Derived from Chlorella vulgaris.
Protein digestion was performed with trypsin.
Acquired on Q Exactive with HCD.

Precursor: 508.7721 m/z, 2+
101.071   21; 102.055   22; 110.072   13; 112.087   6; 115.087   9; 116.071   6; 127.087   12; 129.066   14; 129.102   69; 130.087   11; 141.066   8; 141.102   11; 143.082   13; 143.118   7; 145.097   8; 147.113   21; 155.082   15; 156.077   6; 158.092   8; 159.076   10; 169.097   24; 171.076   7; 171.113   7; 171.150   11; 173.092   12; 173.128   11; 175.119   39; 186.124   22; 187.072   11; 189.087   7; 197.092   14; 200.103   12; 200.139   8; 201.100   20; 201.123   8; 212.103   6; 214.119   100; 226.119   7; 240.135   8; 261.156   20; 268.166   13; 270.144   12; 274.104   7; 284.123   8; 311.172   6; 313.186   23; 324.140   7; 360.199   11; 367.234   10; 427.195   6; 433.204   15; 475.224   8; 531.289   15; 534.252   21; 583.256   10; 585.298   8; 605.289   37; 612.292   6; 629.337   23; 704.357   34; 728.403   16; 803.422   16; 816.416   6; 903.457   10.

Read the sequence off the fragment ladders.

In neutral form, the 2+ precursor at m/z 508.7721 has a mass of 1015.530 Da.

y ladder, read from the C-terminal end, beginning with water plus a proton (19.018):
y1 147.113: +128.095 = K
y2 261.156: +114.043 = N
y4 433.204: +172.048 = a gap (could be D + G, in either order)
y5 534.252: +101.048 = T
y6 605.289: +71.037 = A
y7 704.357: +99.068 = V
y8 803.422: +99.065 = V
Step from the last y ion to MH+: 213.11 = a gap (could be G + R, or N + V, in either order)

Take a proton (1.007) as the start and read the b series from the N-terminus:
b2 214.119: +213.112 = a gap (could be G + R, or N + V, in either order)
b3 313.186: +99.067 = V

What the steps support is <213.112>VVAT<172.048>NK; they leave the rest open.

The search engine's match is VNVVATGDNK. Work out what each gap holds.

- VN: calculated 213.111, observed 213.112
- GD: calculated 172.048, observed 172.048
The peptide's calculated mass is 1015.530 Da.

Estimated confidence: 0.99
Ions assigned: y1-H2O (129.102), y1-NH3 (130.087), y1 (147.113), a2 (186.124), b2-NH3 (197.092), b2 (214.119), y2 (261.156), TGD internal (274.104), b3 (313.186), y4 (433.204), y5 (534.252), y6 (605.289), y7 (704.357), y8 (803.422)